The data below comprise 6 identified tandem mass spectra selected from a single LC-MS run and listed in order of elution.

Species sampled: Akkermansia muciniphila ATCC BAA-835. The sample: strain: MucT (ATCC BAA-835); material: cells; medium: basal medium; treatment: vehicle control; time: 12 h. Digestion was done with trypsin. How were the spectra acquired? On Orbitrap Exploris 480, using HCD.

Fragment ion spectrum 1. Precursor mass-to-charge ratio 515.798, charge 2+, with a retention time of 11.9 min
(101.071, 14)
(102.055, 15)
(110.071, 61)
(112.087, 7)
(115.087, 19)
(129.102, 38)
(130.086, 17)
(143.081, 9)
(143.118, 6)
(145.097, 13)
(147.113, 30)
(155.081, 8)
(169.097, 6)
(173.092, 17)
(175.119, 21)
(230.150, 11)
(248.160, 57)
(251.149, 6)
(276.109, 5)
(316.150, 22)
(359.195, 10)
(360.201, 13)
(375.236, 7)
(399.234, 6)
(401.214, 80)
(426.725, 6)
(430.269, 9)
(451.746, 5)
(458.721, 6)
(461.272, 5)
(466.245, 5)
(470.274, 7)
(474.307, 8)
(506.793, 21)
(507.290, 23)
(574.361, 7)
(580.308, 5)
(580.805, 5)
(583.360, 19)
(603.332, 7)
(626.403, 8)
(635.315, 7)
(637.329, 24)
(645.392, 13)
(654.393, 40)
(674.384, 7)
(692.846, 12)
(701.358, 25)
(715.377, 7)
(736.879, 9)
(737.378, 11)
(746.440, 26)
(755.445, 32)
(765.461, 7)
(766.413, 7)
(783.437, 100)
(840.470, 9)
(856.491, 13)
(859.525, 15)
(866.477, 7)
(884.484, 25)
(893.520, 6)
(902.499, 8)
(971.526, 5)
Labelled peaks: {"147.113": "y1 +K", "248.160": "y2 +T", "399.234": "b3 +RLE", "470.274": "b4 +A", "583.360": "b5 +L", "654.393": "b6 +A", "783.437": "b7 +E", "884.484": "b8 +T", "129.102": "y1-18", "130.086": "y1-17", "230.150": "y2-18", "359.195": "y3-18", "766.413": "b7-17", "866.477": "b8-18", "626.403": "a6", "755.445": "a7", "856.491": "a8", "506.793": "parent-18^2+", "507.290": "parent-17^2+", "102.055": "imm. E", "112.087": "imm. R-17"}
Best hit: RLEALAETK (confidence 99%)
Modifications: none
Likely interfering peptide: TALTAIKEGK, 2+, precursor 516.31. Ions: b2 173.092, y4 461.272, y6 645.392, y7 746.440, y8 859.525

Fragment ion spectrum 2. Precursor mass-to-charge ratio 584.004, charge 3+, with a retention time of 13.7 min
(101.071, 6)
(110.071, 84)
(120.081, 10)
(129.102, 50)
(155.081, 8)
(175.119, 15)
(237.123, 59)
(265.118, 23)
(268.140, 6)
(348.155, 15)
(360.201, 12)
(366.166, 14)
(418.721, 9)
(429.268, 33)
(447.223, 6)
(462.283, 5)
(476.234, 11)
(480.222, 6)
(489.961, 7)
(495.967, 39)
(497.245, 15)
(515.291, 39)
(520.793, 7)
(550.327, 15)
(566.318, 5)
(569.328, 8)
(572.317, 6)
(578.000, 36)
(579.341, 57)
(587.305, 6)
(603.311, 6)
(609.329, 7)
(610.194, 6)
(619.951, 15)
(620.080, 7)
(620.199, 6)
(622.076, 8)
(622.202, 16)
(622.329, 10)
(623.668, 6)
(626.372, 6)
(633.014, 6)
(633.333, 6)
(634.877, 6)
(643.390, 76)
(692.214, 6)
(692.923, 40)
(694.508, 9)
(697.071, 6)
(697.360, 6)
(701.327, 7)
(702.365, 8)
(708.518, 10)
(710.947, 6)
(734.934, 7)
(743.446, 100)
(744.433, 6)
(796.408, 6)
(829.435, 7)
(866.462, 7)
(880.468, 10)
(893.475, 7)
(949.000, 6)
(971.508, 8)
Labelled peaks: {"175.119": "y1 +R", "429.268": "y8^2+", "515.291": "y10^2+ +GD", "579.341": "y11^2+ +K", "692.923": "y13^2+ +VK", "462.283": "y13^3+", "743.446": "y14^2+ +T", "495.967": "y14^3+", "265.118": "b2 +TY", "366.166": "b3 +T", "893.475": "b8", "626.372": "y6-17", "634.877": "y12-17^2+", "734.934": "y14-17^2+", "348.155": "b3-18", "447.223": "b4-18", "609.329": "b12-18^2+", "237.123": "a2", "578.000": "parent-18^3+"}
Best hit: TYTVKKGDTLGAIARR (confidence 90%)
Modifications: none

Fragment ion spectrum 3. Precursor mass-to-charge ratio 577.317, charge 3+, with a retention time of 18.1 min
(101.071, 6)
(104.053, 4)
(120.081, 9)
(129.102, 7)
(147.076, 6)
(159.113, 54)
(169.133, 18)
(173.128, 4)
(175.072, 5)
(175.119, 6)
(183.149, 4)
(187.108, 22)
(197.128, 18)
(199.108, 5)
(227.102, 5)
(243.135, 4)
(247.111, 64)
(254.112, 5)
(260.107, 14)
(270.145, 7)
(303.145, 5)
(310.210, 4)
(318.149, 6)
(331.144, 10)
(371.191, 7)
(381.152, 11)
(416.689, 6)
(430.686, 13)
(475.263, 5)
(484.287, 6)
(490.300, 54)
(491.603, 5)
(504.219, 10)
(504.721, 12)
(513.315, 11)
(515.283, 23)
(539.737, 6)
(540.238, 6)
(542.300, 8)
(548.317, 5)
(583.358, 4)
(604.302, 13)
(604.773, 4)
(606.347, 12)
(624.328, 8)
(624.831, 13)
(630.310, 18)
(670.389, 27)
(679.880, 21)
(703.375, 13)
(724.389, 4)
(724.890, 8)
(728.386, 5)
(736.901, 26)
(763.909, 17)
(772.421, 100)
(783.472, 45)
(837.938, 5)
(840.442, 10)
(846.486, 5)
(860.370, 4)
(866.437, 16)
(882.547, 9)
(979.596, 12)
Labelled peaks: {"175.119": "y1 +R", "513.315": "y5", "542.300": "y10^2+", "606.347": "y11^2+ +K", "679.880": "y12^2+ +F", "736.901": "y13^2+ +N", "491.603": "y13^3+", "772.421": "y14^2+ +A", "515.283": "y14^3+", "187.108": "b2 +SV", "728.386": "y13-17^2+", "763.909": "y14-17^2+", "159.113": "a2", "120.081": "imm. F"}
Best hit: SVANFKVREGEPLGAR (confidence 90%)
Modifications: none
Likely interfering peptide: SSPVISVSHLK, 2+, precursor 577.33. Ions: b2 175.072, b4 371.191, y4 484.287, y5 583.358, y6 670.389, y7 783.472, y8 882.547, y9 979.596

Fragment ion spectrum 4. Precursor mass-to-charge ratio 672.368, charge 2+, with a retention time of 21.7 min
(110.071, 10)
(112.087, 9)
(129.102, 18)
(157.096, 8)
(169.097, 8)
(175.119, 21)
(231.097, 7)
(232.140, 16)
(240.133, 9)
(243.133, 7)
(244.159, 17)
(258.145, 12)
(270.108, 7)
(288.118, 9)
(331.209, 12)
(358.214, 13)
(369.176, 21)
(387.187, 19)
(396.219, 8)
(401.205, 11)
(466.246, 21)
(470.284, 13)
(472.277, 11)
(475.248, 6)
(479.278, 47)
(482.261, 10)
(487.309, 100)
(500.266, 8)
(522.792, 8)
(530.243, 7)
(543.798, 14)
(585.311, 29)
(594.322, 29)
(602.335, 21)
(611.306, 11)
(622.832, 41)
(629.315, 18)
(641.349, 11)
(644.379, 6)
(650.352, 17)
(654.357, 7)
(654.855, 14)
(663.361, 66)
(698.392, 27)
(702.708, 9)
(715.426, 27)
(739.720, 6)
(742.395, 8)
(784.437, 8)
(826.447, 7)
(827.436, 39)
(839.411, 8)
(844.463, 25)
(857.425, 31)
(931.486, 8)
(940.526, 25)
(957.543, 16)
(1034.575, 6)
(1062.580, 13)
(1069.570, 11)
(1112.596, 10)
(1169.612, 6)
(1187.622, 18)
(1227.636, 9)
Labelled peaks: {"175.119": "y1 +R", "232.140": "y2 +G", "487.309": "y4 +VR", "602.335": "y5 +D", "715.426": "y6 +I", "358.214": "y6^2+", "844.463": "y7 +E", "957.543": "y8 +L", "479.278": "y8^2+", "543.798": "y9^2+ +E", "594.322": "y10^2+ +T", "622.832": "y11^2+ +G", "157.096": "b2 +VG", "258.145": "b3 +T", "387.187": "b4 +E", "500.266": "b5 +L", "629.315": "b6 +E", "742.395": "b7 +I", "857.425": "b8 +D", "1112.596": "b10 +VR", "1169.612": "b11 +G", "585.311": "b11^2+", "470.284": "y4-17", "698.392": "y6-17", "826.447": "y7-18", "827.436": "y7-17", "940.526": "y8-17", "1069.570": "y9-17", "1227.636": "y11-17", "240.133": "b3-18", "369.176": "b4-18", "482.261": "b5-18", "611.306": "b6-18", "839.411": "b8-18", "129.102": "a2", "472.277": "a5", "663.361": "parent-18^2+", "231.097": "int(TE)", "243.133": "int(EL)", "270.108": "int(GTE-18)", "288.118": "int(GTE)", "401.205": "int(GTEL)", "112.087": "imm. R-17"}
Best hit: VGTELEIDVRGR (confidence 99%)
Modifications: none

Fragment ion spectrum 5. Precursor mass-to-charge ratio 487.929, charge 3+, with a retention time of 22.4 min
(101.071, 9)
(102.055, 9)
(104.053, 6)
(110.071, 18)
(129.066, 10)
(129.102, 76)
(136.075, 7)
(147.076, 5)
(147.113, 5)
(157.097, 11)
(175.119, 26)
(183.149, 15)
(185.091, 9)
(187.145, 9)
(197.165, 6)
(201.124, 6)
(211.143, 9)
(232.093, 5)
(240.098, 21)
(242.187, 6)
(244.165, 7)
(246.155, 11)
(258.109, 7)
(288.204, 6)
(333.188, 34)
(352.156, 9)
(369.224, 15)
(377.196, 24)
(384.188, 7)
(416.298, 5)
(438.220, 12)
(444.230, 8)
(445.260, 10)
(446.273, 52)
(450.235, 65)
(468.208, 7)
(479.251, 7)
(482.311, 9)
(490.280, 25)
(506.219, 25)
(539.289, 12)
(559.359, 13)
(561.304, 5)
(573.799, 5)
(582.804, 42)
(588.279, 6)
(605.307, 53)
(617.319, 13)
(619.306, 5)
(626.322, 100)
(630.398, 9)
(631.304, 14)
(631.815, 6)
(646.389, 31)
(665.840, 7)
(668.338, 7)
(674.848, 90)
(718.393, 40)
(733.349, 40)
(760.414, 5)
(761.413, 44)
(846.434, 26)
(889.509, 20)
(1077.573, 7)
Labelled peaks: {"175.119": "y1 +R", "246.155": "y2 +A", "333.188": "y3 +S", "446.273": "y4 +L", "559.359": "y5 +L", "646.389": "y6 +S", "761.413": "y7 +D", "889.509": "y8 +K", "445.260": "y8^2+", "1077.573": "y10 +GM", "539.289": "y10^2+", "582.804": "y11^2+ +S", "626.322": "y12^2+ +S", "674.848": "y13^2+ +P", "450.235": "y13^3+", "211.143": "b2 +LP", "573.799": "y11-18^2+", "617.319": "y12-18^2+", "665.840": "y13-18^2+", "183.149": "a2", "157.097": "int(PS-28)", "185.091": "int(PS)", "201.124": "int(SL)", "232.093": "int(SSG)", "588.279": "int(PSSGMK)", "104.053": "imm. M"}
Best hit: LPSSGMKDSLLSAR (confidence 99%)
Modifications: none
Likely interfering peptide: KLNIPCMR, 2+, precursor 487.77. Ions: b2 242.187, y4 506.219, y5 619.306, y6 733.349, y7 846.434

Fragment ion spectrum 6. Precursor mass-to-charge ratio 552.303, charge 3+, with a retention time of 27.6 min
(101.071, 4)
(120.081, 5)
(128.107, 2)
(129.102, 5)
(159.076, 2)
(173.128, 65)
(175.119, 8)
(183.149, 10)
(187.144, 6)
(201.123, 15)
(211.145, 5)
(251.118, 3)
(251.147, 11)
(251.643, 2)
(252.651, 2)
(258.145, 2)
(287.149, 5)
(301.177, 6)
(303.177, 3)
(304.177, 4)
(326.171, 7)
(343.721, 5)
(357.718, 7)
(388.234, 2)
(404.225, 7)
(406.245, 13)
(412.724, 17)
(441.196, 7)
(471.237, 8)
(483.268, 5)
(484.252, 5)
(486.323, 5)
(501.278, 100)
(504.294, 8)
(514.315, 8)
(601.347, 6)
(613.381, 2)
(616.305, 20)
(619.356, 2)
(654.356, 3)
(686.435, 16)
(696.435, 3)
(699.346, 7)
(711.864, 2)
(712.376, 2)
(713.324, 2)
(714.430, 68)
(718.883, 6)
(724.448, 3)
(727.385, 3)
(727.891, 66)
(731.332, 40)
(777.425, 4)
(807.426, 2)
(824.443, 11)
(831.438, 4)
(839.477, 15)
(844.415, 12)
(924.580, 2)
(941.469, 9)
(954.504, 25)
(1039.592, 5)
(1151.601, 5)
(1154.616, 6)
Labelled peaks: {"175.119": "y1 +R", "303.177": "y2 +Q", "404.225": "y3 +T", "501.278": "y4 +P", "616.305": "y5 +D", "731.332": "y6 +D", "844.415": "y7 +L", "941.469": "y8 +P", "471.237": "y8^2+", "1151.601": "y10 +PL", "654.356": "y11^2+ +R", "727.891": "y12^2+ +F", "777.425": "y13^2+ +V", "201.123": "b2 +TV", "504.294": "b4 +FR", "252.651": "b4^2+", "601.347": "b5 +P", "301.177": "b5^2+", "714.430": "b6 +L", "357.718": "b6^2+", "406.245": "b7^2+ +P", "1039.592": "b9 +LD", "1154.616": "b10 +D", "483.268": "y4-18", "484.252": "y4-17", "713.324": "y6-18", "718.883": "y12-18^2+", "173.128": "a2", "686.435": "a6", "183.149": "int(PL-28)", "211.145": "int(PL)", "304.177": "int(FR)", "326.171": "int(PLD)", "441.196": "int(PLDD)", "514.315": "int(FRPL)", "101.071": "imm. Q", "120.081": "imm. F"}
Best hit: TVFRPLPLDDPTQR (confidence 99%)
Modifications: none